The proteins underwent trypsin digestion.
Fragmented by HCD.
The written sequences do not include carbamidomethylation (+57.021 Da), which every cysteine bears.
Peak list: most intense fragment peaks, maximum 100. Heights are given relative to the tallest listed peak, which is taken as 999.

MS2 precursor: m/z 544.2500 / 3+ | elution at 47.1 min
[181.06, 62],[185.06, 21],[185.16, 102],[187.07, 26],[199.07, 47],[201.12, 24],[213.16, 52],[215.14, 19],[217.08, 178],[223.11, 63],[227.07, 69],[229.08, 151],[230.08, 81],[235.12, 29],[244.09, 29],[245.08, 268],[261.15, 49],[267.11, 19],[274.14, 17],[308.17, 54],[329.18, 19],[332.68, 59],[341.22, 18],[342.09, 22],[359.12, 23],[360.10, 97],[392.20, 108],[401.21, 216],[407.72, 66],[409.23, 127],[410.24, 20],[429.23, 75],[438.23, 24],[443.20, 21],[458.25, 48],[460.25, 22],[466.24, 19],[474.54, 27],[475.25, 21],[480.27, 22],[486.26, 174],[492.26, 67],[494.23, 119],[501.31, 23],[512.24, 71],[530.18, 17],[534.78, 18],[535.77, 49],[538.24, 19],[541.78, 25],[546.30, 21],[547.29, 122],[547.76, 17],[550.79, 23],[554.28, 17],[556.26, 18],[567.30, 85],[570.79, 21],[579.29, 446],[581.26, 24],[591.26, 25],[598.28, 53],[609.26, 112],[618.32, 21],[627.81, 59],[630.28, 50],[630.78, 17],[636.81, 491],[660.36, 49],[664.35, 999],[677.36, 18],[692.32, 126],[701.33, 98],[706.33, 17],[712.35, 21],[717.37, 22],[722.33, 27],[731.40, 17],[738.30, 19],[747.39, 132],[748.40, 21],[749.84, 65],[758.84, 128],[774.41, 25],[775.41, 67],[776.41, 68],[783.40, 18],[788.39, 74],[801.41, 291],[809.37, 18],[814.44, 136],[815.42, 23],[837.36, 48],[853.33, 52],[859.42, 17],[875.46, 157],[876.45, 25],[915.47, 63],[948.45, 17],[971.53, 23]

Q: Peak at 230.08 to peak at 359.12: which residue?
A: The spacing of 129.04 matches glutamate (E), whose residue mass is 129.04.

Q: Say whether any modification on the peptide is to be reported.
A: Yes. On the peptide: carbamylation on the N-terminus.

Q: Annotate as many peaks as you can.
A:
m/z 187.07: int(GE)
m/z 217.08: int(DE-CO)
m/z 227.07: int(DE-H2O)
m/z 230.08: b(2)
m/z 235.12: int(HP)
m/z 244.09: int(GEG)
m/z 245.08: int(DE)
m/z 308.17: int(GIH)
m/z 332.68: y(6)^2
m/z 342.09: int(DED-H2O)
m/z 359.12: b(3)
m/z 360.10: int(DED)
m/z 392.20: y(3)-NH3
m/z 401.21: y(7)^2
m/z 409.23: y(3)
m/z 480.27: y(4)
m/z 486.26: y(9)^2
m/z 538.24: p-H2O^3
m/z 541.78: y(10)-H2O^2
m/z 550.79: y(10)^2
m/z 567.30: y(5)
m/z 570.79: y(11)-NH3^2
m/z 579.29: y(11)^2
m/z 627.81: y(12)-H2O^2
m/z 636.81: y(12)^2
m/z 664.35: y(6)
m/z 692.32: y(13)-H2O^2
m/z 701.33: y(13)^2
m/z 749.84: y(14)-H2O^2
m/z 758.84: y(14)^2
m/z 783.40: y(7)-H2O
m/z 801.41: y(7)
m/z 971.53: y(9)

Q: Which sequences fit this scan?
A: (+43.01)-ADEDGEGIHPSAPHR
Reliability: firm

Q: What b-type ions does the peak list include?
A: b2 and b3.

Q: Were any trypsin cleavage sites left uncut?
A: Zero missed sites.

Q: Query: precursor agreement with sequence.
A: +9.2 ppm, based on a calculated m/z of 544.2450.